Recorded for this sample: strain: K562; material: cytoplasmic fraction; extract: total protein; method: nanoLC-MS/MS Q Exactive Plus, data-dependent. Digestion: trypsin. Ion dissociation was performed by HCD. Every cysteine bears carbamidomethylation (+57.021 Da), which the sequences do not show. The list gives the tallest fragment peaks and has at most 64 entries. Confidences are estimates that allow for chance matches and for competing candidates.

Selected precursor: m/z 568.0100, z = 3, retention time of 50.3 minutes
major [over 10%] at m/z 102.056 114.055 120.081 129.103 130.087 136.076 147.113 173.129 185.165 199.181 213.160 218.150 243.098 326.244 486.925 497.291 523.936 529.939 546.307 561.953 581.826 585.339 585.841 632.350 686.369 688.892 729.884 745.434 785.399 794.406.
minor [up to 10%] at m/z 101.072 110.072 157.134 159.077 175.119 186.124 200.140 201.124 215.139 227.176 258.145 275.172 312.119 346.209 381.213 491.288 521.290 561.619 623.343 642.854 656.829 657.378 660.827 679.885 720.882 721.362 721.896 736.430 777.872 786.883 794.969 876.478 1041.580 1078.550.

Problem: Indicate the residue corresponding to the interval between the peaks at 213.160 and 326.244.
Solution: The distance between the peaks is 113.084, which fits the residue mass of leucine or isoleucine (L/I), 113.084.

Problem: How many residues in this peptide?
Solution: Peptide length = 17 residues.

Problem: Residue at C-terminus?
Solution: Lysine, K.

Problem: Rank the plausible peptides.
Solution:
- LVLLTASKDSTKVAGAK (prob. 0.99)

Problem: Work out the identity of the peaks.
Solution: y1-H2O (129.103), y1-NH3 (130.087), y1 (147.113), internal AS (159.077), a2 (185.165), internal LL-CO (199.181), y2-H2O (200.140), y2-NH3 (201.124), b2 (213.160), internal LT (215.139), y2 (218.150), internal LL (227.176), y3-NH3 (258.145), y3 (275.172), b3 (326.244), y4 (346.209), y15 3+ (497.291), y11 2+ (546.307), y12 2+ (581.826), y13-H2O 2+ (623.343), y13 2+ (632.350), y14-H2O 2+ (679.885), y14 2+ (688.892), y15-H2O 2+ (736.430), y15 2+ (745.434), y16 2+ (794.969), y9 (876.478)